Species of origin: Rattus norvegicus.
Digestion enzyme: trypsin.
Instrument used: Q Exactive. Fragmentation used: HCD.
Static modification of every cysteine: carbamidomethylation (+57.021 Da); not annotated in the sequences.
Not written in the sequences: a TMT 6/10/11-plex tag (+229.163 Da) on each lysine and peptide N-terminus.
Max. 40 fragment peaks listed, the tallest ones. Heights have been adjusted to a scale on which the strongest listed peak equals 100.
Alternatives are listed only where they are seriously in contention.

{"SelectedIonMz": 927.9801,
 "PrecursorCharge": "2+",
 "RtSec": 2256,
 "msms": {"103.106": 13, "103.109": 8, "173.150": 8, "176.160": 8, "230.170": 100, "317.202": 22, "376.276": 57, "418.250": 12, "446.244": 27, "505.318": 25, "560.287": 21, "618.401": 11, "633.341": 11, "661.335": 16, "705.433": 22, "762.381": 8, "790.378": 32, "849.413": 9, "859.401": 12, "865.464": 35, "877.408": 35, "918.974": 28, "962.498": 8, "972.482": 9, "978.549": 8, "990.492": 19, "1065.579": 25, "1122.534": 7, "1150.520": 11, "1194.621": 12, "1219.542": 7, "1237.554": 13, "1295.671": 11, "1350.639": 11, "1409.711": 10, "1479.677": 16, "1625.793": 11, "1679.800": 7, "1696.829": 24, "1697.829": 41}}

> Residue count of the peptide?
12 amino acid residues.

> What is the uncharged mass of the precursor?
The m/z less the proton mass (1.00728), all multiplied by 2, is 1853.946 Da.

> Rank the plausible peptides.
SENTESICSLEK (near certain)

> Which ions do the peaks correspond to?
376.276 (y1), 505.318 (y2), 618.401 (y3), 705.433 (y4), 865.464 (y5), 978.549 (y6), 1065.579 (y7), 1194.621 (y8), 1295.671 (y9), 1409.711 (y10), 317.202 (b1), 446.244 (b2), 560.287 (b3), 661.335 (b4), 790.378 (b5), 877.408 (b6), 990.492 (b7), 1150.520 (b8), 1237.554 (b9), 1350.639 (b10), 1479.677 (b11), 859.401 (b6-H2O), 972.482 (b7-H2O), 1219.542 (b9-H2O), 418.250 (a2), 633.341 (a4), 762.381 (a5), 849.413 (a6), 962.498 (a7), 1122.534 (a8), 918.974 (precursor-H2O^2+), 230.170 (cleaved tag)

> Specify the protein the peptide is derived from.
UPF3B, regulator of nonsense mediated mRNA decay (Upf3b, A0A0U1RRP3), residues 409 to 420.

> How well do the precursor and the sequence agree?
Theory gives m/z 927.9796; the error is then +0.5 ppm.

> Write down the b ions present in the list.
b1, b2, b3, b4, b5, b6, b7, b8, b9, b10 and b11.